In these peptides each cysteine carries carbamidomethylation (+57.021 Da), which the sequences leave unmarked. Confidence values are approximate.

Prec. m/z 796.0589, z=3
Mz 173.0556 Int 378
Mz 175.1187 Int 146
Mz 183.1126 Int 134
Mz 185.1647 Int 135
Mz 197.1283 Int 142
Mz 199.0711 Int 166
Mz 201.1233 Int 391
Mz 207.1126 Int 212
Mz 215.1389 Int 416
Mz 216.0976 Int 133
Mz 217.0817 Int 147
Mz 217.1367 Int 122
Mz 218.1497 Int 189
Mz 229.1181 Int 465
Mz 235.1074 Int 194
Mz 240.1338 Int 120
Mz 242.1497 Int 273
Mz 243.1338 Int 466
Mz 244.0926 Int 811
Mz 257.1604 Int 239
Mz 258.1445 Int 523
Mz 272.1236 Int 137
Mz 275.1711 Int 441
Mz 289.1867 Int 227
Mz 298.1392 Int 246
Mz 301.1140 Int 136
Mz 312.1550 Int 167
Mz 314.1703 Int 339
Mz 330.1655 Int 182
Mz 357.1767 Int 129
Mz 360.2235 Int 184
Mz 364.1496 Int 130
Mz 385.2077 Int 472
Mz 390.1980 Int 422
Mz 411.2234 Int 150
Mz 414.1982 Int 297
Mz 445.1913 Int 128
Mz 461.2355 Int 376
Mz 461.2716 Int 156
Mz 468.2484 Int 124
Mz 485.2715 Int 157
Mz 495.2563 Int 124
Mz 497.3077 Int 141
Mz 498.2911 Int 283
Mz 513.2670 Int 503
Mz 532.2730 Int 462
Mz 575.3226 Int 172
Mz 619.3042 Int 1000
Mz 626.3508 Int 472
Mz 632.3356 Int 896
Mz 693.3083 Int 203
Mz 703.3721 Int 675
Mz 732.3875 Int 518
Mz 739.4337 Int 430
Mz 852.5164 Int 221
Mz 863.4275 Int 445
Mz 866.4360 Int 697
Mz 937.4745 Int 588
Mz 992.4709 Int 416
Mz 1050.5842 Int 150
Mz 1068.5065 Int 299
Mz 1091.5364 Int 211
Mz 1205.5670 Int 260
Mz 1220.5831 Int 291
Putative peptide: DGALGVITDFTDIMAYAGNTAAAK, 99%
Formula: C104H164N26O36S
Calculated mass: 2385.1522 Da
Precursor mass error: +1.1 ppm
Protein: Major outer membrane protein OmpU (ompU, B6END2)
Residues: 115-138
Organism: Aliivibrio salmonicida
Ions assigned: 218.1497 -> y2 | 289.1867 -> y3 | 360.2235 -> y4 | 461.2716 -> y5 | 632.3356 -> y7 | 703.3721 -> y8 | 866.4360 -> y9 | 937.4745 -> y10 | 1068.5065 -> y11 | 173.0556 -> b2 | 244.0926 -> b3 | 357.1767 -> b4 | 414.1982 -> b5 | 513.2670 -> b6 | 626.3508 -> b7 | 1205.5670 -> b12 | 201.1233 -> y2-NH3 | 495.2563 -> b6-H2O | 216.0976 -> a3 | 485.2715 -> a6 | 242.1497 -> GAL internal | 312.1550 -> ITD-H2O internal | 330.1655 -> ITD internal | 364.1496 -> TDF internal

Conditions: The sample was taken from Aliivibrio salmonicida LFI1238. Experimental condition: strain: LFI1238; medium: minimal medium with 1% beta-chitin as sole carbon source; time: mid-exponential phase. The peptides result from digestion with trypsin. Run on Q Exactive, fragmented with HCD.